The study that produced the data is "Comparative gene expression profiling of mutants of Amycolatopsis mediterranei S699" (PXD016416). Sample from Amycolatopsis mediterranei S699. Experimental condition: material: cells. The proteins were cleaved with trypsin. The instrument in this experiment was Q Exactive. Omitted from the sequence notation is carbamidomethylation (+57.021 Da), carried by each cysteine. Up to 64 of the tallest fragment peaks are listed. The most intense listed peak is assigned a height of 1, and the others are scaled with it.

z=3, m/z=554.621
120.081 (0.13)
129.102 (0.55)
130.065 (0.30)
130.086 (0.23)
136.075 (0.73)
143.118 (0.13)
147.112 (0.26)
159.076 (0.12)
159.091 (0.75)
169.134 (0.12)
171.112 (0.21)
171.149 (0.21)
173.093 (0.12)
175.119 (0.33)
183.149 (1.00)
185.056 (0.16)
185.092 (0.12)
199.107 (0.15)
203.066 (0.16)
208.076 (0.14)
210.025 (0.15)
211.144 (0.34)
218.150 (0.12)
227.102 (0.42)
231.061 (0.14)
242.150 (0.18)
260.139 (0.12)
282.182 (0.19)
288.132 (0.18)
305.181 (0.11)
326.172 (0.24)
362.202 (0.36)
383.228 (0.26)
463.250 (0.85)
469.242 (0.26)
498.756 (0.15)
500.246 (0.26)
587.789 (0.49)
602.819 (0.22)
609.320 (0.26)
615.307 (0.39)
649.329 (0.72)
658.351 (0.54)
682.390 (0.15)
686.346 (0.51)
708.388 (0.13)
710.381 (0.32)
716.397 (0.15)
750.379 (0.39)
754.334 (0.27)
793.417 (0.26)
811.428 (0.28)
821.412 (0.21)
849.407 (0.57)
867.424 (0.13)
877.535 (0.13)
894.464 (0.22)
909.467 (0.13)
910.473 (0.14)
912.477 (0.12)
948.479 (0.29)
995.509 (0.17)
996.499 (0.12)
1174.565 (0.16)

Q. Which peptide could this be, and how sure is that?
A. DDLRPLTTTWTGSAK 0.99

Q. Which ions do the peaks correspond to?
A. 129.10 y1-H2O | 130.09 y1-NH3 | 147.11 y1 | 159.09 imm. W | 173.09 y4-NH3++ | 203.07 a2 | 218.15 y2 | 231.06 b2 | 305.18 y3 | 362.20 y4 | 463.25 y5 | 498.76 b9-NH3++ | 500.25 b4 | 649.33 y6 | 682.39 a6 | 710.38 b6 | 716.40 y13++ | 750.38 y7 | 793.42 b7-H2O | 811.43 b7 | 894.46 b8-H2O | 912.48 b8 | 995.51 b9-H2O | 996.50 b9-NH3

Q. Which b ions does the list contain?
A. b2, b4, b6, b7 and b8.

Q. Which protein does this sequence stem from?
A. ESAT-6-like protein (RAM_03690, A0A9R0NRC7), residues 37 to 51.

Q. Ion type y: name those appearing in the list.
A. y1, y2, y3, y4, y5, y6, y7 and y13.